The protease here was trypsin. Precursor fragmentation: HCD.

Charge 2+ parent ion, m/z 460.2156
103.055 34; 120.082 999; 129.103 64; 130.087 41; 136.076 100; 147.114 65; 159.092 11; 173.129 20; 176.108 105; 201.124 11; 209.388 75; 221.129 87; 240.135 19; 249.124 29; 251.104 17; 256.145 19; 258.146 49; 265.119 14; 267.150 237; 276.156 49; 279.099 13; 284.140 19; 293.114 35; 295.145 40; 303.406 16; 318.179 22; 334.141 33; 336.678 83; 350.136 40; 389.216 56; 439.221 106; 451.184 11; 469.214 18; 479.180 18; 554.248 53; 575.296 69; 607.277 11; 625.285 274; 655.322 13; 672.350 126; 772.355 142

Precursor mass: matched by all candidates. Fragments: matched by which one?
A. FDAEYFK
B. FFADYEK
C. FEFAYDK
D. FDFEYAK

B
b and y ions with a match: 3 for A, 7 for B, 2 for C and 2 for D.

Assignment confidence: 0.99
Identified fragments:
Imm-F 120.08
y1-H2O 129.10
y1-NH3 130.09
Imm-Y 136.08
y1 147.11
int DY-CO 251.10
y2-H2O 258.15
int YE-CO 265.12
a2 267.15
y2 276.16
int DY 279.10
int YE 293.11
b2 295.15
int FAD 334.14
int ADY 350.14
y3 439.22
int ADYE 479.18
y4 554.25
y5-H2O 607.28
y5 625.29
y6 772.36